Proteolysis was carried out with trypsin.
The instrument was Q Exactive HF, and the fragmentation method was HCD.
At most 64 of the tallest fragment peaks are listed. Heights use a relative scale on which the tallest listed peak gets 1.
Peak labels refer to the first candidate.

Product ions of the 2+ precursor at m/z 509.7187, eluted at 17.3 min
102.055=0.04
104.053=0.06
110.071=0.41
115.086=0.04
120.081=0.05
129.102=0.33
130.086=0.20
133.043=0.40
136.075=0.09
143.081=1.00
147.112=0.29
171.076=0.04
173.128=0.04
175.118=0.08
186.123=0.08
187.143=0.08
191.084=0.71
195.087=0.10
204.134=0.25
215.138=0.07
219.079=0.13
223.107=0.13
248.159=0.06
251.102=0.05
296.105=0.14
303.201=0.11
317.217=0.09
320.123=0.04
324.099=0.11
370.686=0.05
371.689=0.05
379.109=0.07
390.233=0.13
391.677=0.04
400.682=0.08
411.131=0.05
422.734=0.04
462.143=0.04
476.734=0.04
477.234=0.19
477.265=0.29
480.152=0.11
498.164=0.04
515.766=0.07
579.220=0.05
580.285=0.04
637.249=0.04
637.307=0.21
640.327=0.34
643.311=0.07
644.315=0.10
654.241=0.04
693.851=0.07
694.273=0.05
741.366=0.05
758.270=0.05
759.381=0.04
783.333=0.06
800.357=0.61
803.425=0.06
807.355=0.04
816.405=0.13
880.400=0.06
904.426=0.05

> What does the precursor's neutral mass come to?
The neutral mass is 1017.423 Da, from (m/z − 1.00728) × 2.

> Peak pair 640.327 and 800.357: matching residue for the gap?
The residue matching the gap of 160.030 is cysteine (C) with carbamidomethylation, residue mass 160.031.

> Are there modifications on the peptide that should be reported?
Yes, it is modified: carbamidomethylation on C3.

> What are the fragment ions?
immonium M (104.053), y1-H2O (129.102), y1-NH3 (130.086), immonium C(cam) (133.043), immonium Y (136.075), y1 (147.112), y2-H2O (186.123), a2 (191.084), y2 (204.134), b2 (219.079), y3 (303.201), b3 (379.109), y4 (390.233), y7-H2O^2 (391.677), y7^2 (400.682), C[+57.0215]YS internal (411.131), y5 (477.265), C[+57.0215]YSS internal (498.164), y6 (640.327), y7-NH3 (783.333), y7 (800.357)

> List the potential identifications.
SMC[+57.0215]YSSVGK, probability 0.99

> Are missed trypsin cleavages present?
No missed sites.

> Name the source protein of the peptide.
Metalloendopeptidase (LOC116305783, A0A6P8J1E2, Actinia tenebrosa), residues 260 to 268.